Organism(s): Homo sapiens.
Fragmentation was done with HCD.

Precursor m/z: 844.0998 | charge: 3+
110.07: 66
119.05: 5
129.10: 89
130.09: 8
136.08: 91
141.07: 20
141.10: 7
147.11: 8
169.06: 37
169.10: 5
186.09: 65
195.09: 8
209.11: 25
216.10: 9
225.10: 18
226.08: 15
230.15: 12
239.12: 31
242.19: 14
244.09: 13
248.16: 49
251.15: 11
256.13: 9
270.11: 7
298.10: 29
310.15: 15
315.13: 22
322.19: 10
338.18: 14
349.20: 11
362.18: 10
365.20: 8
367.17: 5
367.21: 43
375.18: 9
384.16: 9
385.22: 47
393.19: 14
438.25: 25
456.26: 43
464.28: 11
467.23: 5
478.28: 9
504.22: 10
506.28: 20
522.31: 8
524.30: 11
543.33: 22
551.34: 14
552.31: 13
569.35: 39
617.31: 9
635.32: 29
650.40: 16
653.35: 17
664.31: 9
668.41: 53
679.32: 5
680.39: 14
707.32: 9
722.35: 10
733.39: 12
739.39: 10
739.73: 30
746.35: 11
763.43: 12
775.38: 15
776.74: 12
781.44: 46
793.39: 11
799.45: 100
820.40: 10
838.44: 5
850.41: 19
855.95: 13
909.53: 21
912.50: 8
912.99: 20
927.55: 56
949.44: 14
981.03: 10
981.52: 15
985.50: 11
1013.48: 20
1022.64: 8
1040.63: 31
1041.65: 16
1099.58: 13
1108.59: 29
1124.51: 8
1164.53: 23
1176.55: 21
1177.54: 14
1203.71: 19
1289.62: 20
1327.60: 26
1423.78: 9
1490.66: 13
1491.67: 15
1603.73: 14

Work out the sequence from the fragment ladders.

Precursor (3+) at m/z 844.0998: neutral mass 2529.278 Da.

y series read C-terminus first; origin at water plus a proton (19.018):
y1 147.11: +128.09 = K
y2 248.16: +101.05 = T
y3 385.22: +137.06 = H
y4 456.26: +71.04 = A
y5 569.35: +113.09 = L/I
y6 668.41: +99.06 = V
y7 799.45: +131.04 = M
y8 927.55: +128.10 = K
y9 1040.63: +113.08 = L/I
y10 1203.71: +163.08 = Y
y12 1423.78: +220.07 = a gap that could be G + Y
MH+ exceeds the last y ion by 1106.50, corresponding to residues left unassigned

b ladder as read from the N-terminus, with a proton (1.007) as the base:
b2 186.09: +185.08 = a gap that could be A + N, or G + Q
b3 315.13: +129.04 = E
b ion 707.32: +392.19 = residues left unassigned
b ion 820.40: +113.08 = L/I
b ion 949.44: +129.04 = E
b ion 1164.53: +215.09 = a gap that could be N + T, or Q + S
b ion 1327.60: +163.07 = Y
b ion 1490.66: +163.06 = Y
b ion 1603.73: +113.07 = L/I

Across the two ladders, b 949.44 to the complement of y 1423.78: 158.07 = a gap that could be A + S, or G + T
Across the two ladders, b 1164.53 to the complement of y 1423.78: 57.02 = G

Together the steps give <gap 185.08>E<gap 392.19>LE<gap 158.07>GYYLKMVLAHTK, with each open stretch written as its mass. L is written for L/I.

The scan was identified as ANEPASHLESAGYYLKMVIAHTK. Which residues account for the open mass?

185.08 Da is AN, whose residues add up to 185.080.
392.19 Da is PASH, whose residues add up to 392.181.
158.07 Da is SA, whose residues add up to 158.069.
Its calculated mass is 2529.269 Da, and the precursor gives 2529.278.

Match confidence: 99%
Ion assignments:
799.45	y7
136.08	imm(Y)
129.10	y1-18
110.07	imm(H)
186.09	b2
927.55	y8
668.41	y6
248.16	y2
385.22	y3
781.44	y7-18
367.21	y3-18
456.26	y4
569.35	y5
169.06	b2-17
239.12	int(HT)
1040.63	y9
635.32	int(PASHLE)
298.10	b3-17
1108.59	y20^2+
1327.60	b13
209.11	int(AH)
438.25	y4-18
1164.53	b12
315.13	b3
909.53	y8-18
506.28	int(PASHL)
1203.71	y10
225.10	int(SH)
650.40	y6-18
226.08	int(NE-18)
1491.67	b14 M+1
310.15	int(AHT)
393.19	int(PASH)
242.19	int(LK)
338.18	int(SHL)
551.34	y5-18
949.44	b9
1603.73	b15
552.31	y5-17
244.09	int(NE)
855.95	y15^2+
1490.66	b14
1099.58	y20-18^2+
230.15	y2-18
464.28	y8^2+
251.15	int(HL)
739.39	y13-17^2+
322.19	int(IAH)
820.40	b8
981.03	y17^2+
1423.78	y12
384.16	int(GYY)
664.31	b13^2+
256.13	int(PAS)
707.32	b7
216.10	int(SAG)
147.11	y1
130.09	y1-17
912.50	y16^2+
1022.64	y9-18
141.10	int(PA-28)
679.32	a7
169.10	int(PA)
467.23	int(SHLE)